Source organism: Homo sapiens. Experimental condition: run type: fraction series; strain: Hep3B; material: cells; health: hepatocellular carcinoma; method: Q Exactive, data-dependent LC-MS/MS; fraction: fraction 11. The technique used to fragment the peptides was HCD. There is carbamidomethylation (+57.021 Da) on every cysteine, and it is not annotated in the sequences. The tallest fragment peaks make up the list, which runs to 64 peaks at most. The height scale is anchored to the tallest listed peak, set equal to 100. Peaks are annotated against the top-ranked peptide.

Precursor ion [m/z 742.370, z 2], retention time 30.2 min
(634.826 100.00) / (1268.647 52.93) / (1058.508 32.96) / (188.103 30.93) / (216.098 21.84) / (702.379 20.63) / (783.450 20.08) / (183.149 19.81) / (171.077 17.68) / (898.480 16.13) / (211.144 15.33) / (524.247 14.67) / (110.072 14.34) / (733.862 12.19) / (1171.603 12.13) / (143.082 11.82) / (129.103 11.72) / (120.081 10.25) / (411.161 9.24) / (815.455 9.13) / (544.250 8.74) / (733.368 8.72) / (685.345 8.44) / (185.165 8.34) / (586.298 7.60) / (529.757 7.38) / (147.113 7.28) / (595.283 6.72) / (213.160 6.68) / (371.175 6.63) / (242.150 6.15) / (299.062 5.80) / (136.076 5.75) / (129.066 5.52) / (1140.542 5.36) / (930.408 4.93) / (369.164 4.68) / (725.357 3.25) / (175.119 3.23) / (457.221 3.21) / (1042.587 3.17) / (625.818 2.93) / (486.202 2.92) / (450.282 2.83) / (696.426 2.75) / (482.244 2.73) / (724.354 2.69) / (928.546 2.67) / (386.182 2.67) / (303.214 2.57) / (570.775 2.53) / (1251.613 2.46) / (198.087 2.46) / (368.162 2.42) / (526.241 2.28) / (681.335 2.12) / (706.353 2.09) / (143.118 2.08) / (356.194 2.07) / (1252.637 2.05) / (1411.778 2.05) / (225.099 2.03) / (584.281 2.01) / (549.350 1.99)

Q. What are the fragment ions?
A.
147.113	y1+
303.214	y2+
450.282	y3+
549.350	y4+
696.426	y5+
783.450	y6+
898.480	y7+
1058.508	y8+
529.757	y8++
1171.603	y9+
586.298	y9++
1268.647	y10+
634.826	y10++
685.345	y11++
216.098	b2+
129.103	y1-H2O+
1251.613	y10-NH3+
625.818	y10-H2O++
198.087	b2-H2O+
188.103	a2+
733.368	precursor-H2O++
733.862	precursor-NH3++
183.149	internal PL-CO
211.144	internal PL
371.175	internal PLC
486.202	internal PLCD
120.081	imm. F

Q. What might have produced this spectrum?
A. NTPLCDSFVFRK (confidence 0.99)

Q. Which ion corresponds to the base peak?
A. The identity of the m/z 634.826 peak is y10++: the last 10 residues (PLCDSFVFRK), charge 2+.